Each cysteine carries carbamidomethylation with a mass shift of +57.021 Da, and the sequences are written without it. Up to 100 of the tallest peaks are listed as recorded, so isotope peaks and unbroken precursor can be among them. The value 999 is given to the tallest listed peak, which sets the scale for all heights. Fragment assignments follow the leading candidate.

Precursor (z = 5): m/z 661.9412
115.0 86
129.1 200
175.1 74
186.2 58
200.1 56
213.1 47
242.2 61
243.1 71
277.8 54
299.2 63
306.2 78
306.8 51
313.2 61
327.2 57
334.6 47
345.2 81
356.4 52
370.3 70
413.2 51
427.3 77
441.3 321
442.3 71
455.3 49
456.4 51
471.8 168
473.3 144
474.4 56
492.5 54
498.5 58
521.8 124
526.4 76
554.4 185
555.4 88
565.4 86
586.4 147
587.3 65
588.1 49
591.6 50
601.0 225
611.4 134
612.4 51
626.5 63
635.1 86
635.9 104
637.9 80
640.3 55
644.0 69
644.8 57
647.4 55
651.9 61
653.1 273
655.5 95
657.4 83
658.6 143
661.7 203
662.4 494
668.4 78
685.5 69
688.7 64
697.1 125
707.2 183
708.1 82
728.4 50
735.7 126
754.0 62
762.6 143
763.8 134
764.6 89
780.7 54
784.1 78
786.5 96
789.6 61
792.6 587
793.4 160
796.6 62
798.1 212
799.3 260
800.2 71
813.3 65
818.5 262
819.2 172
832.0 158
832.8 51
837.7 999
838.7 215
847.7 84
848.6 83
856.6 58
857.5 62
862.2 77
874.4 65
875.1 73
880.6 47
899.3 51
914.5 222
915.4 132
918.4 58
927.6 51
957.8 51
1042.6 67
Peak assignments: {"175.1": "y1", "345.2": "y3", "473.3": "y4", "586.4": "y5", "657.4": "y6", "786.5": "y7", "857.5": "y8", "914.5": "y9", "1042.6": "y10", "521.8": "y10++", "601.0": "y12++", "707.2": "y14++", "735.7": "y15++", "792.6": "y17++", "856.6": "y18++", "818.5": "y26+++", "837.7": "y27+++", "200.1": "b2", "299.2": "b3", "370.3": "b4", "441.3": "b5", "554.4": "b6", "611.4": "b7", "668.4": "b8", "796.6": "b9", "697.1": "b16++", "762.6": "b17++", "798.1": "b18++", "455.3": "y4-H2O", "442.3": "b5 iso1", "474.4": "y4 iso1", "555.4": "b6 iso1", "587.3": "y5 iso1", "612.4": "b7 iso1", "915.4": "y9 iso1"}
Top candidate: KAVAALGGQGGGGRPDMAQGGGPDGTKGAEALQAVR
ID confidence: 99%
Modified residues: none
Elemental formula: C136H229N47O47S
Calculated monoisotopic mass: 3304.6695 Da
Matched intensity: 48%
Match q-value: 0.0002
Source protein: Alanine--tRNA ligase (alaS, A0A7Y7UPD6)
Neutral mass: 3304.670 Da

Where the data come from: Species in the dataset: Rhizobium sp. Leaf68 and Sphingomonas sp. Leaf257. Protease used: trypsin. The spectra come from Orbitrap Fusion, and fragmentation was by HCD. Expect fragment mass errors of up to 0.5 m/z.